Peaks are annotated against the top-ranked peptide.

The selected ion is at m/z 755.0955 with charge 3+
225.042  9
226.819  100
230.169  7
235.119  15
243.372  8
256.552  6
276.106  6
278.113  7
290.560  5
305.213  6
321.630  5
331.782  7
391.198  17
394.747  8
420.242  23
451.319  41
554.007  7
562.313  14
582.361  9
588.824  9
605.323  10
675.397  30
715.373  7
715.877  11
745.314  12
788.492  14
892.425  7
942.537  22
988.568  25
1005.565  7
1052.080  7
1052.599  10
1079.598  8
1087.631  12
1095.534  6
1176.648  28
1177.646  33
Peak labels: 942.537 y9, 1079.598 y10 +H, 1176.648 y11 +P, 588.824 y11^2+, 420.242 b1 +[+304.2071]-N[+0.9840], 562.313 b3 +AA, 675.397 b4 +L, 788.492 b5 +L, 988.568 b7 +AE, 1087.631 b8 +V, 305.213 intact tag, 1177.646 y11 13C
Best hit: [+304.2071]-N[+0.9840]AALLAEVPHSVPAVTVNR
P(correct): 90%
PTMs: a TMTpro tag on the N-terminus and deamidation on N1; Mass error: -0.4 ppm

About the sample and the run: enzyme=trypsin. Recorded on Orbitrap Fusion Lumos.